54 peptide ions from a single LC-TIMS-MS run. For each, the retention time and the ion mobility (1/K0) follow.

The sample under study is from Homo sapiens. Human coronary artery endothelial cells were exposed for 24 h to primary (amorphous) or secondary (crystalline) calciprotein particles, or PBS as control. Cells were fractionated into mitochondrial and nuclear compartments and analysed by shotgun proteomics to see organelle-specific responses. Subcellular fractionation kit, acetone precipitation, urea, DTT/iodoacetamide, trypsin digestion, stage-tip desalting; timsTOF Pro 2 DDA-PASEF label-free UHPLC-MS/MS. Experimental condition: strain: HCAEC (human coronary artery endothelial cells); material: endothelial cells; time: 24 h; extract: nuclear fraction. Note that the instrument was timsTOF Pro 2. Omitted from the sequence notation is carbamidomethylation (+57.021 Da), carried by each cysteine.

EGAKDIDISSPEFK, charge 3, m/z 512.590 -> 1/K0 0.791, RT 22.4 min
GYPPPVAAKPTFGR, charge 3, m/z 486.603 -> 1/K0 0.836, RT 19.9 min
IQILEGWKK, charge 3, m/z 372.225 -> 1/K0 0.706, RT 24.3 min
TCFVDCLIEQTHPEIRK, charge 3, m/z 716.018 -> 1/K0 0.903, RT 33.8 min
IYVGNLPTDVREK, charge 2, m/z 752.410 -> 1/K0 1.050, RT 23.1 min
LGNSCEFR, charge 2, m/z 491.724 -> 1/K0 0.791, RT 10.9 min
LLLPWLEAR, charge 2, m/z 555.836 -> 1/K0 0.894, RT 47.8 min
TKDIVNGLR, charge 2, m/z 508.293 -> 1/K0 0.857, RT 12.0 min
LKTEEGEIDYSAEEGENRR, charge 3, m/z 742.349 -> 1/K0 0.956, RT 13.7 min
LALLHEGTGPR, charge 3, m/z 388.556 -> 1/K0 0.738, RT 16.3 min
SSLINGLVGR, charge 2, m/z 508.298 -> 1/K0 0.830, RT 28.9 min
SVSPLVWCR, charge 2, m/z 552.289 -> 1/K0 0.871, RT 28.6 min
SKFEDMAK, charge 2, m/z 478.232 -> 1/K0 0.804, RT 9.0 min
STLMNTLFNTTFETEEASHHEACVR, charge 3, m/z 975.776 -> 1/K0 1.063, RT 40.9 min
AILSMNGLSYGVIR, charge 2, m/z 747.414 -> 1/K0 1.011, RT 42.6 min
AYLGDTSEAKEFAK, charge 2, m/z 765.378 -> 1/K0 1.065, RT 18.6 min
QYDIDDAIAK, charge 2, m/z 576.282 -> 1/K0 0.909, RT 22.6 min
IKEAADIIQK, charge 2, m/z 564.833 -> 1/K0 0.879, RT 13.1 min
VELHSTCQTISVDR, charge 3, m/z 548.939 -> 1/K0 0.786, RT 16.3 min
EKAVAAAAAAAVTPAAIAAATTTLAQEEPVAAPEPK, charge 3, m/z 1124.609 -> 1/K0 1.129, RT 48.1 min
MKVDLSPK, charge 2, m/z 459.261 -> 1/K0 0.822, RT 12.9 min
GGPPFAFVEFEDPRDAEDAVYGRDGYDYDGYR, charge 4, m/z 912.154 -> 1/K0 1.022, RT 45.6 min
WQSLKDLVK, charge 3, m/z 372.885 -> 1/K0 0.737, RT 25.6 min
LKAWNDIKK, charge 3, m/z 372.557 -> 1/K0 0.713, RT 10.1 min
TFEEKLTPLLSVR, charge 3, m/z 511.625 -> 1/K0 0.794, RT 36.1 min
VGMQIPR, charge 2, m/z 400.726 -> 1/K0 0.737, RT 17.0 min
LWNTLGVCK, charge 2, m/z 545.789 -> 1/K0 0.867, RT 26.2 min
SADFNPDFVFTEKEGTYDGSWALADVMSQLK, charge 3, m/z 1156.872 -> 1/K0 1.199, RT 51.8 min
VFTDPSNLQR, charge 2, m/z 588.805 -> 1/K0 0.881, RT 18.4 min
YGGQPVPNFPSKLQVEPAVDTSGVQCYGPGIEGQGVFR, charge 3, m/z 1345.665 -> 1/K0 1.176, RT 44.5 min
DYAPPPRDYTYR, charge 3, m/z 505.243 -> 1/K0 0.806, RT 15.6 min
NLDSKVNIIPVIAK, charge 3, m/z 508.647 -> 1/K0 0.865, RT 34.2 min
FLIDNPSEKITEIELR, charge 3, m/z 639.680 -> 1/K0 0.846, RT 41.0 min
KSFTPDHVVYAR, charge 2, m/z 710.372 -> 1/K0 0.981, RT 13.2 min
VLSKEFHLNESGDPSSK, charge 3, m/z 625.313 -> 1/K0 0.828, RT 15.5 min
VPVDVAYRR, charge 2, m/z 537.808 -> 1/K0 0.886, RT 12.7 min
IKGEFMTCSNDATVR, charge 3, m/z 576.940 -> 1/K0 0.846, RT 16.3 min
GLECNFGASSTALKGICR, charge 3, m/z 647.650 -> 1/K0 0.953, RT 28.0 min
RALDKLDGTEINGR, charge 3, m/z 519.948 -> 1/K0 0.837, RT 13.6 min
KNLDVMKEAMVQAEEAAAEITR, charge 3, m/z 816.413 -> 1/K0 0.939, RT 47.5 min
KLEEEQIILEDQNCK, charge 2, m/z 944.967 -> 1/K0 1.120, RT 21.9 min
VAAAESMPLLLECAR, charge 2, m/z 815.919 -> 1/K0 1.060, RT 40.2 min
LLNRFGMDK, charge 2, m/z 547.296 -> 1/K0 0.906, RT 16.2 min
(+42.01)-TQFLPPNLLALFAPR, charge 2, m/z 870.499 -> 1/K0 1.196, RT 54.7 min
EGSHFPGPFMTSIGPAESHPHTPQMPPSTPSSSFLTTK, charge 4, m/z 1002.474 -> 1/K0 1.154, RT 39.9 min
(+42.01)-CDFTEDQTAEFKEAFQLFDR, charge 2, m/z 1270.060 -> 1/K0 1.342, RT 51.6 min
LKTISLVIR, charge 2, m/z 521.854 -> 1/K0 0.880, RT 25.5 min
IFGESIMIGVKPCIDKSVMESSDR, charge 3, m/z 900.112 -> 1/K0 1.112, RT 39.8 min
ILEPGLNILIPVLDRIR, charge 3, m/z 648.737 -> 1/K0 0.926, RT 52.3 min
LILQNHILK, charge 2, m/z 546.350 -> 1/K0 0.915, RT 21.7 min
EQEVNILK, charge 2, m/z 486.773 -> 1/K0 0.823, RT 17.7 min
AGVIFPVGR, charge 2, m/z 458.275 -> 1/K0 0.783, RT 27.8 min
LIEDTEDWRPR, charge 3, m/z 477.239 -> 1/K0 0.798, RT 21.1 min
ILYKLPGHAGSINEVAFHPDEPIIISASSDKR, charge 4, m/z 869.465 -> 1/K0 1.083, RT 37.2 min